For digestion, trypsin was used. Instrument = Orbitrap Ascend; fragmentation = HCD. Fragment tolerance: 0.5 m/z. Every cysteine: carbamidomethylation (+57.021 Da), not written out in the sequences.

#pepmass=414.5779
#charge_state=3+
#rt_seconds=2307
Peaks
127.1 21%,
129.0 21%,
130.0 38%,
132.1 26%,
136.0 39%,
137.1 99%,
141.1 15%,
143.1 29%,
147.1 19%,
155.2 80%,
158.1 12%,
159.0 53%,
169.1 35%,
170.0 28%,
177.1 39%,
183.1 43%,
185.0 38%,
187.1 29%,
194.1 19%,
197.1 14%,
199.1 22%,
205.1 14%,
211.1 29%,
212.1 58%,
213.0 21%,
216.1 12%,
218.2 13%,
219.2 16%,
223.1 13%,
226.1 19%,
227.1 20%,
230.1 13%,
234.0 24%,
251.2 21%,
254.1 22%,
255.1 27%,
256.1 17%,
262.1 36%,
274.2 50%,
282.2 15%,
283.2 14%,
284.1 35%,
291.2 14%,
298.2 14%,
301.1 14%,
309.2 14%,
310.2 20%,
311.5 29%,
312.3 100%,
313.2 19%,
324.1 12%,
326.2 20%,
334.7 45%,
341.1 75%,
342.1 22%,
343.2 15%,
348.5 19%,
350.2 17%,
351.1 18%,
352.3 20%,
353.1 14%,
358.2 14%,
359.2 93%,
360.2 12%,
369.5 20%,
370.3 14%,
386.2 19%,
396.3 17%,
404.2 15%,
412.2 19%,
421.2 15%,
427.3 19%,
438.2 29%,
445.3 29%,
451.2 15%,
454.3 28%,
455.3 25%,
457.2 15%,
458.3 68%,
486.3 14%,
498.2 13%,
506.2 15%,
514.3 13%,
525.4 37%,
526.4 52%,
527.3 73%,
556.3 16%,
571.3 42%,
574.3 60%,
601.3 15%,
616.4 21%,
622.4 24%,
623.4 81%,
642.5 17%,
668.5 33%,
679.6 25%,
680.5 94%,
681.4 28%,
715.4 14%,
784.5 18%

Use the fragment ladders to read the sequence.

A precursor at m/z 414.5779 with charge 3+ means a neutral mass of 1240.712 Da.

y-ion series, C-terminus onward, starting at 19.018 (water plus a proton):
y ion 155.2: +136.2 = an unassigned stretch
y ion 212.1: +56.9 = G
y ion 359.2: +147.1 = F
y ion 458.3: +99.1 = V
y ion 571.3: +113.0 = L/I
y ion 668.5: +97.2 = P
Remainder from the last y ion to MH+: 573.2 = an unassigned stretch

b ladder from the N-terminus, baseline proton = 1.007:
b ion 234.0: +233.0 = an unassigned stretch
b ion 291.2: +57.2 = G
b ion 445.3: +154.1 = a gap, perhaps G + P
b ion 574.3: +129.0 = E

From these steps alone: <gap 233.0>G<gap 154.1>EPLVFG<gap 136.2>. Each L may be isoleucine.

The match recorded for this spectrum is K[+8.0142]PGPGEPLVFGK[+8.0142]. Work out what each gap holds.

- K[+8.0142]P: calculated 233.162, observed 233.0
- PG: calculated 154.074, observed 154.1
- K[+8.0142]: calculated 136.109, observed 136.2
Calculated mass 1240.715 Da; observed 1240.712 Da.

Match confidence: confident
Ions assigned:
155.2	y1
212.1	y2
359.2	y3
458.3	y4
571.3	y5
668.5	y6
334.7	y6²⁺
234.0	b2
291.2	b3
445.3	b5
223.1	b5²⁺
574.3	b6
137.1	y1-H2O
194.1	y2-H2O
360.2	y3+i